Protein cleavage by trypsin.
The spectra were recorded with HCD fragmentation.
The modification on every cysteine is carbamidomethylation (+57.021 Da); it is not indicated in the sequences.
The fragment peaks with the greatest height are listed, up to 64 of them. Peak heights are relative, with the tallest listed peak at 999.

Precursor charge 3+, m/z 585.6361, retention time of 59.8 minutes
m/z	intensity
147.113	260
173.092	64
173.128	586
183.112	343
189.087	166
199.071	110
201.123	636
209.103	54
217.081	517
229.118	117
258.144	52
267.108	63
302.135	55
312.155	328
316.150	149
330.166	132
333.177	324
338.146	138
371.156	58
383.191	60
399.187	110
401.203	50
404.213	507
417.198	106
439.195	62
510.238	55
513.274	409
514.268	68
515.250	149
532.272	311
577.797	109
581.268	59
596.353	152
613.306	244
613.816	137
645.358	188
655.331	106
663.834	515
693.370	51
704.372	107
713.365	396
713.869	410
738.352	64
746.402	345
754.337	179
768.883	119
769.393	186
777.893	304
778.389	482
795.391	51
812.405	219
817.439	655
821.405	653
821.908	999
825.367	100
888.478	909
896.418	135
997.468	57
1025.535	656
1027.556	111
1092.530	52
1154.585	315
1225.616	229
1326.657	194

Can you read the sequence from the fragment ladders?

The precursor is at m/z 585.6361, its charge is 3+, and its neutral mass is 1753.886 Da.

y-ion ladder, read starting at the C-terminus, from H2O plus a proton (19.018):
y1 147.113: +128.095 = K
y ion 333.177: +186.064 = a gap consistent with W, or A + D, or E + G
y ion 404.213: +71.036 = A
y ion 532.272: +128.059 = Q
y ion 645.358: +113.086 = L/I
y ion 746.402: +101.044 = T
y ion 817.439: +71.037 = A
y ion 888.478: +71.039 = A
y ion 1025.535: +137.057 = H
y ion 1154.585: +129.050 = E
y ion 1225.616: +71.031 = A
y ion 1326.657: +101.041 = T
What remains between the final y ion and the whole peptide (MH+)? 428.24 = residues left unassigned

b ions: N-terminus first, starting mass one proton (1.007):
b2 201.123: +200.116 = a gap consistent with L/I + S, or T + V
b3 330.166: +129.043 = E

Given the precursor mass, the b ion at 330.166 and the y ion at 1326.657 break bonds that are 99.08 apart: V

These singly charged ions give only part of the sequence: [200.116]EVTAEHAATLQA[186.064]K. Leu and Ile weigh the same, so both are written L.

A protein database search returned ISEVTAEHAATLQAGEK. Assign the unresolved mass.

200.116 = IS (calculated 200.116)
186.064 = GE (calculated 186.064)
The peptide's calculated mass is 1753.885 Da.

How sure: confident, 99%
Fragment matches: y1 147.11; TA internal 173.09; a2 173.13; b2-H2O 183.11; SE-CO internal 189.09; SE-H2O internal 199.07; b2 201.12; HA internal 209.10; SE internal 217.08; EV internal 229.12; y2-H2O 258.14; EH internal 267.11; TAE internal 302.14; b3-H2O 312.16; y3-NH3 316.15; b3 330.17; y3 333.18; AEH internal 338.15; EVTA internal 401.20; y4 404.21; SEVT internal 417.20; TAEH internal 439.20; y10++ 513.27; y5-H2O 514.27; y5-NH3 515.25; y5 532.27; y11++ 577.80; y12++ 613.31; y6 645.36; y13-NH3++ 655.33; y13++ 663.83; y14-H2O++ 704.37; y14++ 713.37; y14++ iso1 713.87; y7 746.40; y15-H2O++ 768.88; y15++ 777.89; y15++ iso1 778.39; y16-H2O++ 812.41; y8 817.44; y16++ 821.41; y16++ iso1 821.91; y9 888.48; y10 1025.54; b11-H2O 1092.53; y11 1154.59; y12 1225.62; y13 1326.66